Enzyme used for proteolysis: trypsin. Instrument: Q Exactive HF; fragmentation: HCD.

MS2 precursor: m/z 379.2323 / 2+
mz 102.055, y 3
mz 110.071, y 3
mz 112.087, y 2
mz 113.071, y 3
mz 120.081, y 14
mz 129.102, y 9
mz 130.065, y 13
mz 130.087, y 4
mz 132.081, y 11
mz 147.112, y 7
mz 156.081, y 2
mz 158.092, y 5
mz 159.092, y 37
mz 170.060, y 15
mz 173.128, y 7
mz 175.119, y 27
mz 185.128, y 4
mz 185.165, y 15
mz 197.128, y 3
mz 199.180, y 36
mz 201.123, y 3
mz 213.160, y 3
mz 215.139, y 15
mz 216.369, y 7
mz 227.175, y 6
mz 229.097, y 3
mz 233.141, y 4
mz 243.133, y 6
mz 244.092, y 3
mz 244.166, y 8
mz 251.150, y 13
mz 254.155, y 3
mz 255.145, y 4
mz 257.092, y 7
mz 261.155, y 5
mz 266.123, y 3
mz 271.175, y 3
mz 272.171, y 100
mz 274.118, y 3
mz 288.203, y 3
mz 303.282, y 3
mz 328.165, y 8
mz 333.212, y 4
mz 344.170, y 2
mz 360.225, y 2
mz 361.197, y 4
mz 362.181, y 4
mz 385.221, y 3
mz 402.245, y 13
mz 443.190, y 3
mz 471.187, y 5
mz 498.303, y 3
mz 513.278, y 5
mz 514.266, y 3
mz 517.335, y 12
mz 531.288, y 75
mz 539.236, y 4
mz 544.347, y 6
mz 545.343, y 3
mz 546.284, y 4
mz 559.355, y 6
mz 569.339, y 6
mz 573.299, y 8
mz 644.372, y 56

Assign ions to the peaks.
147.112 y1 +K; 360.225 y3 +NV; 531.288 y5 +GN; 644.372 y6 +I; 227.175 b2 +II; 129.102 y1-H2O; 130.087 y1-NH3; 514.266 y5-NH3; 199.180 a2

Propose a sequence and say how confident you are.
#1 IIGNNVK (prob. 0.95)

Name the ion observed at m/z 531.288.
It is y5 at m/z 531.288: the last 5 residues (GNNVK), charge 1+.

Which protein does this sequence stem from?
Glycerol-3-phosphate dehydrogenase 1-like protein (GPD1L, Q8N335), residues 23 to 29.